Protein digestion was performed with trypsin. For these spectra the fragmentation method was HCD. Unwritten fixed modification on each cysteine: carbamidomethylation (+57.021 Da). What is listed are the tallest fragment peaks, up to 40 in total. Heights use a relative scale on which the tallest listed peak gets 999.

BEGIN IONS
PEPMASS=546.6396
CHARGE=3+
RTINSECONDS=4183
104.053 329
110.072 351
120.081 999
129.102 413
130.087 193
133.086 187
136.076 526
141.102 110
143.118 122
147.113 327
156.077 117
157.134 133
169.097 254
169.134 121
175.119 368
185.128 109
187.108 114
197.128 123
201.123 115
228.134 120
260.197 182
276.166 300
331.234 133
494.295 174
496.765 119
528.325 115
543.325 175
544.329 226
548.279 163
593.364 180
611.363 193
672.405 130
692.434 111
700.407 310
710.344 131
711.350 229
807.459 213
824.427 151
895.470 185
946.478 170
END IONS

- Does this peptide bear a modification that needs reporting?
  Yes (carbamylation on the N-terminus).

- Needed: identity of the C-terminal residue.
  Lysine, i.e. K.

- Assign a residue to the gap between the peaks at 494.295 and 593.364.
  Gap: 99.069 | Match: valine (V) | Residue mass: 99.068

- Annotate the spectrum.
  {"147.11": "y1 +K", "260.20": "y2 +L", "331.23": "y3 +A", "494.30": "y4 +Y", "593.36": "y5 +V", "692.43": "y6 +V", "807.46": "y7 +D", "528.33": "b4", "700.41": "b6 +TA", "946.48": "b8 +MD", "129.10": "y1-H2O", "130.09": "y1-NH3", "496.77": "y9-NH3++", "611.36": "b5-H2O", "104.05": "immonium M", "136.08": "immonium Y"}

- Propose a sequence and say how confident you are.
  [+43.0058]-RKTVTAMDVVYALK [confident, 99%]

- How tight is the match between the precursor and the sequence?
  Error in ppm: -0.1 (calculated m/z 546.6396).

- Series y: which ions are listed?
  y1, y2, y3, y4, y5, y6 and y7.

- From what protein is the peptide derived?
  Histone H4 (H4C1, P62805), residues 79 to 92.